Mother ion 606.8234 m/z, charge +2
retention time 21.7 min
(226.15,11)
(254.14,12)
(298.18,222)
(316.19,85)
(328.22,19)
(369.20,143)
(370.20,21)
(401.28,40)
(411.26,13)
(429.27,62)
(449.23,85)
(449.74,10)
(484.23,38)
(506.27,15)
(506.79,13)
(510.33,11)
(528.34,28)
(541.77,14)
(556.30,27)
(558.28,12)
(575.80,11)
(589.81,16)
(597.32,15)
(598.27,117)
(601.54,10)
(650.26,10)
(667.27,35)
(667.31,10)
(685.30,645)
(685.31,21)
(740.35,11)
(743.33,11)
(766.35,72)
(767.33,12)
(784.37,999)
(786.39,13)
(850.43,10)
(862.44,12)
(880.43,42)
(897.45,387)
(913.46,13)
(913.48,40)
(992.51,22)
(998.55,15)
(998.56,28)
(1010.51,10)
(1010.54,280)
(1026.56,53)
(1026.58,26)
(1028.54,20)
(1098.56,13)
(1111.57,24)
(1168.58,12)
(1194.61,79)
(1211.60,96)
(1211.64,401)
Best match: TTLIVSNDHGR - very high, 99%
PTMs: none | Elemental formula: C50H85N17O18 | Calculated monoisotopic mass: 1211.6258 Da | Mass error: +5.3 ppm | Share of listed intensity explained: 75% | Bond coverage: 8 of 10 | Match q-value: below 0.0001
Ions assigned: 369.20 = y3; 484.23 = y4; 598.27 = y5; 685.30 = y6; 784.37 = y7; 897.45 = y8; 449.23 = y8 2+; 1010.54 = y9; 1111.57 = y10; 556.30 = y10 2+; 316.19 = b3; 429.27 = b4; 528.34 = b5; 766.35 = y7-H2O; 767.33 = y7-NH3; 880.43 = y8-NH3; 298.18 = b3-H2O; 411.26 = b4-H2O; 510.33 = b5-H2O; 401.28 = a4; 328.22 = int(TLI)

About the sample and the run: The sample comes from Chryseobacterium nematophagum. Experimental condition: material: culture supernatant (secreted proteins); time: overnight culture; extract: TCA precipitation. Proteins were subjected to digestion with trypsin. The spectra were recorded on timsTOF HT.